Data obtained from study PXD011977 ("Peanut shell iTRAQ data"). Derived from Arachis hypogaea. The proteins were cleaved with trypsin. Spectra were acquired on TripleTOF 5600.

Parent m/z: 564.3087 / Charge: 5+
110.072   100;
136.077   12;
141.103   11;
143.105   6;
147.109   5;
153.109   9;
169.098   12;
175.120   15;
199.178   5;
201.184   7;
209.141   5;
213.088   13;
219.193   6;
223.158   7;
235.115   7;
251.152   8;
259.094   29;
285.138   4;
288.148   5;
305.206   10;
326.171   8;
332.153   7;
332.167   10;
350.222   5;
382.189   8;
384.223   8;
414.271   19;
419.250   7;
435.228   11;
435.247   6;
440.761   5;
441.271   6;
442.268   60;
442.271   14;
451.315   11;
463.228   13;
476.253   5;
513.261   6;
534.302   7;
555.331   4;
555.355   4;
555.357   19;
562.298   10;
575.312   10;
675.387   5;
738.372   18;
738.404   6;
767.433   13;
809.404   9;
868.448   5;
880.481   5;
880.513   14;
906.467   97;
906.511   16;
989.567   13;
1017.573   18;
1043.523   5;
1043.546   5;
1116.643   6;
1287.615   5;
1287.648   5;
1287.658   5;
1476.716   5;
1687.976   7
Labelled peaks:
110.072  Imm-H
136.077  Imm-Y
141.103  int. PA-CO
169.098  int. PA
175.120  y1+
213.088  int. PD
326.171  int. IPD
382.189  int. PFH
384.223  b4++
414.271  a1+
440.761  b5++
442.271  b1+
463.228  int. PDLH
513.261  y9-H2O++
555.355  b2+
562.298  int. PDLHV
575.312  y5+
738.372  y6+
767.433  b4+
809.404  y7+
880.513  b5+
906.467  y8+
1017.573  b6+
1043.523  y9+
1116.643  b7+
1287.648  y11+
Likeliest peptide: [iTRAQ8plex]-HIPDLHVLISTPFHPAYVTAER
P(correct): 99%
Share of listed intensity explained: 56%
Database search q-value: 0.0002
Measured neutral mass: 2816.507 Da